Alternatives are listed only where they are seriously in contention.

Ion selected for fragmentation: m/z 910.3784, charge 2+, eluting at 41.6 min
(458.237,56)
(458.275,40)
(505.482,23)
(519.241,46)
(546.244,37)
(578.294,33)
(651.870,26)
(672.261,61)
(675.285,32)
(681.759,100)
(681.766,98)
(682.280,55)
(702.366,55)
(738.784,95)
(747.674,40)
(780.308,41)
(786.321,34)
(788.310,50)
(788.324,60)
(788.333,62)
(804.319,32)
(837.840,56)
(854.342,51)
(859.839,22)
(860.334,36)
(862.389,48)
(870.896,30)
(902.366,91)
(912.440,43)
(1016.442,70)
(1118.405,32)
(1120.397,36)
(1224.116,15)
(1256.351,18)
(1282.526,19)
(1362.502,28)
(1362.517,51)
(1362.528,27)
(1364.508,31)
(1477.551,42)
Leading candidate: LMVNPFAY(ph)EEY(ph)RK [0.99]
Modifications: phosphorylation on Y8 and phosphorylation on Y11 | Formula: C77H116N18O27P2S | Calculated mass: 1818.7453 Da | Intensity explained: 36% | Backbone bonds with an ion: 7 of 12 | From protein: Nucleolar protein 10 (NOL10, Q9BSC4) | Taxon: Homo sapiens
Annotated peaks:
458.237 b4
546.244 y3
675.285 y4
681.759 y9 2+
702.366 b6
738.784 y10 2+
786.321 y5-H2O
788.324 y11 2+
804.319 y5
1016.442 b8
1118.405 y7
1362.517 y9

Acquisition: Sample species: Homo sapiens. Experimental condition: strain: HEK293T; material: cell lysate; extract: TiO2 phosphopeptide enrichment. Enzyme: trypsin.